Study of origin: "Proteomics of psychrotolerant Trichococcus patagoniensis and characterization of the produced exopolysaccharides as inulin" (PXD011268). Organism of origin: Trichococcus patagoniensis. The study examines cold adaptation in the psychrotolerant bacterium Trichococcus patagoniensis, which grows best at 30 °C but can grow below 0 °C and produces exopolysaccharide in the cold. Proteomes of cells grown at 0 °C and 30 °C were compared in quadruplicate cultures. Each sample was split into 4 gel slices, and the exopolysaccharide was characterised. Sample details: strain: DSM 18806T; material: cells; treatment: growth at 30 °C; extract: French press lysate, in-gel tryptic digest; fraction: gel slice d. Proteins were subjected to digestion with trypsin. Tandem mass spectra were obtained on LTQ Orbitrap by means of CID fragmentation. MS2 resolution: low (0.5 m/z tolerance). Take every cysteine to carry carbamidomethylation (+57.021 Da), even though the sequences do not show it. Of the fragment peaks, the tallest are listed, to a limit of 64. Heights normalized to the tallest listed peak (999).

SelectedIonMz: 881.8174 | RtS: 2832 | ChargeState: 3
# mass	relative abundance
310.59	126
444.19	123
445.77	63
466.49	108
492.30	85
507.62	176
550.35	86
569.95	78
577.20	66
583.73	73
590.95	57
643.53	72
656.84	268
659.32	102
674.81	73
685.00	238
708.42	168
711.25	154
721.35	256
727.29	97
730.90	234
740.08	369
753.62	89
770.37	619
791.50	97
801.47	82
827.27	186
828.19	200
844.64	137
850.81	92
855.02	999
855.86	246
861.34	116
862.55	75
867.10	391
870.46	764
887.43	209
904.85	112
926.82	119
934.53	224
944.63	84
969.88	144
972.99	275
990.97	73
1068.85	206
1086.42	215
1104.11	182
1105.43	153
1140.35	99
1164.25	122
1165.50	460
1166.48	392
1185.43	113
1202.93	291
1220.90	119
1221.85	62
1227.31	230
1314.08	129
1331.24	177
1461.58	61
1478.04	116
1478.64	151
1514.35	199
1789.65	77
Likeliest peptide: ALSGM[+15.9949]DSLLSIVQM[+15.9949]PGGVPVATVAIGK, 0.90
PTMs: oxidation on M5 and oxidation on M14
Matched intensity: 42%
Bond coverage: 10 of 26
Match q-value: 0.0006
Source protein: N5-carboxyaminoimidazole ribonucleotide mutase (purE, A0A2T5IIJ6)
Position in protein: 92-118
Order not fixed by the main ion series: A1-D6, S7-L8, P15-V20, A21-A24, I25-K27
Peak labels:
mz,ion
583.73,y13²⁺
590.95,b6
656.84,y14²⁺
659.32,y7
721.35,y15²⁺
730.90,b14-H2O²⁺
740.08,b14²⁺
770.37,y16²⁺
827.27,y17²⁺
861.34,y18-H2O²⁺
870.46,y18²⁺
926.82,y19²⁺
934.53,b19-H2O²⁺
1086.42,b11-H2O
1164.25,b24²⁺
1165.50,y13
1166.48,y13 iso1
1185.43,b12-H2O
1220.90,b25²⁺ or y25-H2O²⁺
1461.58,b14-NH3
1478.64,b14